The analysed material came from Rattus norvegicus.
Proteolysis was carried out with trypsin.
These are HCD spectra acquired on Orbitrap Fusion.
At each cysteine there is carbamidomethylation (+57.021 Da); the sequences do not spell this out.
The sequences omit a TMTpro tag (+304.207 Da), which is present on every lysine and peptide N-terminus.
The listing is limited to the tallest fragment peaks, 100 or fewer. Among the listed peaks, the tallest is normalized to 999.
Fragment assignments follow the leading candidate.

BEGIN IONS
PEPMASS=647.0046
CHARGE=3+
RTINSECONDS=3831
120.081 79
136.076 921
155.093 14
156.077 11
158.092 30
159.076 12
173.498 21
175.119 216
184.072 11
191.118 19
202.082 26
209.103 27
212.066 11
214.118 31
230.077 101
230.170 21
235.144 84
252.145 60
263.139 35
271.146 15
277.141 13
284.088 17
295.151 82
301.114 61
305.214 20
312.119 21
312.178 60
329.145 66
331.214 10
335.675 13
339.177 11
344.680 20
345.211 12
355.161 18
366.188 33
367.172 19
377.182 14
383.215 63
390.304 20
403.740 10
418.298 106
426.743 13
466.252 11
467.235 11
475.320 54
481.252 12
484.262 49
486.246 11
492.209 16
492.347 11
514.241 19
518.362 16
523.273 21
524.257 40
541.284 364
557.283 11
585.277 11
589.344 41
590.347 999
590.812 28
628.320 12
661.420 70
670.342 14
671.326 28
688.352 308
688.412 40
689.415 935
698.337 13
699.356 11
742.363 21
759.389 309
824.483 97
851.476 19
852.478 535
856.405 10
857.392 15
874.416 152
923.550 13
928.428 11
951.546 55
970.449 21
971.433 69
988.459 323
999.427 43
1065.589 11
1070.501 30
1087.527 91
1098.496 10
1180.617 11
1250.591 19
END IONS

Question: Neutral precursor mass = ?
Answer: Neutral mass: 1937.992 Da; formula: (m/z − 1.00728) × 3.

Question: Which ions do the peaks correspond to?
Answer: 175.119 y1 +R | 312.178 y2 +H | 383.215 y3 +A | 484.262 y4 +T | 541.284 y5 +G | 271.146 y5++ | 688.352 y6 +F | 344.680 y6++ | 759.389 y7 +A | 874.416 y8 +D | 988.459 y9 +N | 1087.527 y10 +V | 1250.591 y11 +Y | 418.298 b1 +L | 475.320 b2 +G | 590.347 b3 +D | 689.415 b4 +V | 852.478 b5 +Y | 951.546 b6 +V | 1065.589 b7 +N | 1180.617 b8 +D | 158.092 y1-NH3 | 295.151 y2-NH3 | 366.188 y3-NH3 | 466.252 y4-H2O | 467.235 y4-NH3 | 523.273 y5-H2O | 524.257 y5-NH3 | 670.342 y6-H2O | 671.326 y6-NH3 | 335.675 y6-H2O++ | 742.363 y7-NH3 | 856.405 y8-H2O | 857.392 y8-NH3 | 970.449 y9-H2O | 971.433 y9-NH3 | 1070.501 y10-NH3 | 390.304 a1 | 661.420 a4 | 824.483 a5 | 923.550 a6 | 159.076 GT internal | 202.082 ND-CO internal | 209.103 AH internal | 214.118 VN internal | 230.077 ND internal | 235.144 VY-CO internal | 263.139 VY internal | 301.114 NDA internal | 329.145 VND internal | 367.172 GTAH internal | 377.182 YVN internal | 492.209 YVND internal | 120.081 imm F | 136.076 imm Y | 305.214 tag ion

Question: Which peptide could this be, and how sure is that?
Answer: LGDVYVNDAFGTAHR - 0.99

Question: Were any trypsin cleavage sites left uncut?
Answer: The peptide contains none.

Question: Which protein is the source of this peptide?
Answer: Phosphoglycerate kinase 1 (Pgk1, P16617), residues 157 to 171; it is shared, with other genes numbering 1.

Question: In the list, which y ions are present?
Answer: y1, y2, y3, y4, y5, y6, y7, y8, y9, y10 and y11.

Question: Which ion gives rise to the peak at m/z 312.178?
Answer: m/z 312.178, ion y2, the last 2 residues (HR), charge 1+.